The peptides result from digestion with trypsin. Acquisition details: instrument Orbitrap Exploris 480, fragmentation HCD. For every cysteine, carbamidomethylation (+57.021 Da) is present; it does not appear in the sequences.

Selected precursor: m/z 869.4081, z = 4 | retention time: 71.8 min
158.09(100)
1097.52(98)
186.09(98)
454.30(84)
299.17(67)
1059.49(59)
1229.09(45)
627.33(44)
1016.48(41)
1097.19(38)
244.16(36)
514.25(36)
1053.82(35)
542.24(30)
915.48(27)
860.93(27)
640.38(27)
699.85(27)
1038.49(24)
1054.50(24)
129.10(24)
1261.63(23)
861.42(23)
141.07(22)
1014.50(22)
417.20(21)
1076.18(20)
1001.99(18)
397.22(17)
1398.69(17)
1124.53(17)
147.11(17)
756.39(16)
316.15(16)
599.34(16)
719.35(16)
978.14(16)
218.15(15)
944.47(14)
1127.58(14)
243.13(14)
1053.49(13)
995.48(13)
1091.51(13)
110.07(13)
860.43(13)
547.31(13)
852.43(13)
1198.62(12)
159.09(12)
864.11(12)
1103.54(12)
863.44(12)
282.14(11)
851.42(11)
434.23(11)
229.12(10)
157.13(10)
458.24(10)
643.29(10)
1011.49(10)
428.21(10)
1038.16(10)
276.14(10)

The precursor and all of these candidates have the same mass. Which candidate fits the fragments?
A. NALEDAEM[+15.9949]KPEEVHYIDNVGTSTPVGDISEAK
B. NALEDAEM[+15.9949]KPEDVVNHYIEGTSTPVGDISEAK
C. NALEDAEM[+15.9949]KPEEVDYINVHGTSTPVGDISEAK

Selected: C, NALEDAEM[+15.9949]KPEEVDYINVHGTSTPVGDISEAK.

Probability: 0.99
Explained peaks: y1 147.11, y2 218.15, y4 434.23, y5 547.31, y7 719.35, y9 915.48, y9^2+ 458.24, y13 1261.63, y14 1398.69, y14^2+ 699.85, y18^2+ 944.47, y19^2+ 1001.99, y23^2+ 1229.09, y27^3+ 978.14, y28^3+ 1016.48, y29^3+ 1059.49, y30^3+ 1097.19, b2 186.09, b3 299.17, b4 428.21, y1-H2O 129.10, y4-NH3 417.20, b3-NH3 282.14, a2 158.09, internal-EV 229.12, internal-LE 243.13, internal-M[+15.9949]K 276.14, internal-DIS 316.15, Imm-H 110.07, y30^3+ isotope 1097.52